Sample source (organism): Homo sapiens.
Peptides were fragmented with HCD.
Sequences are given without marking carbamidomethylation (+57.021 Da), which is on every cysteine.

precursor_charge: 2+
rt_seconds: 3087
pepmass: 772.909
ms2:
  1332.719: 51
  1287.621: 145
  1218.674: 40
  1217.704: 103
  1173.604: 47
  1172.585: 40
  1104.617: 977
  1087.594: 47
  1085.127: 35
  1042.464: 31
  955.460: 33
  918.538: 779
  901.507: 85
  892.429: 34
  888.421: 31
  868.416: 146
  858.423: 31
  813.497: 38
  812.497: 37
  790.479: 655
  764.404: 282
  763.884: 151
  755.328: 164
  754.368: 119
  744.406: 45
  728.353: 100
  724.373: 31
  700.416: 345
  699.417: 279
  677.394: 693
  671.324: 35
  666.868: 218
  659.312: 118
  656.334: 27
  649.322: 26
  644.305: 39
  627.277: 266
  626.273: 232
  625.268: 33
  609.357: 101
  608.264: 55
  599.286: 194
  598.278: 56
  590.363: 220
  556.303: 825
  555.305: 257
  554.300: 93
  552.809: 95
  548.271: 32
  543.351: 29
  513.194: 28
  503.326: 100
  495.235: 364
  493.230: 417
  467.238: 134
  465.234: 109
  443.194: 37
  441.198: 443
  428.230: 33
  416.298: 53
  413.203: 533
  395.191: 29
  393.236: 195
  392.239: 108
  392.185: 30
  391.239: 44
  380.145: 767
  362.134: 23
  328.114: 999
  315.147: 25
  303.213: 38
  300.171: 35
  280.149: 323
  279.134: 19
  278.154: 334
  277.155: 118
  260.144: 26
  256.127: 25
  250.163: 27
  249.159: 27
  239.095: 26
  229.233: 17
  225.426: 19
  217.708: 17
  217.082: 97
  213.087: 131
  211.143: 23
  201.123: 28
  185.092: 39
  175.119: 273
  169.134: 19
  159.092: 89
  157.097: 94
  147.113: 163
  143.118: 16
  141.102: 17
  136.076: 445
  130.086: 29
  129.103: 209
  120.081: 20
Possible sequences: {"PDDIWQLSSSLKR": "very high"}
Modifications: none
Chemical formula: C68H109N19O22
Matched intensity: 51%
Source protein: Signal peptidase complex subunit 2 (SPCS2, Q15005)
Taxon: Homo sapiens
Neutral mass: 1543.803 Da
Residues whose order the peaks leave open: none
Fragment ions:
328.114,b3
1104.617,y9
918.538,y8
677.394,y6
790.479,y7
413.203,a4
441.198,b4
764.404,prec-NH3++
175.119,y1
627.277,b5
590.363,y5
666.868,y11++
599.286,a5
755.328,b6
868.416,b7
213.087,b2
1217.704,y10
609.357,y10++
503.326,y4
552.809,y9++
159.092,Imm-W
901.507,y8-NH3
416.298,y3
1332.719,y11
1087.594,y9-NH3
185.092,a2
303.213,y2
300.171,internal IW
955.460,b8
428.230,internal IWQ
724.373,y12++
201.123,internal LS
315.147,internal WQ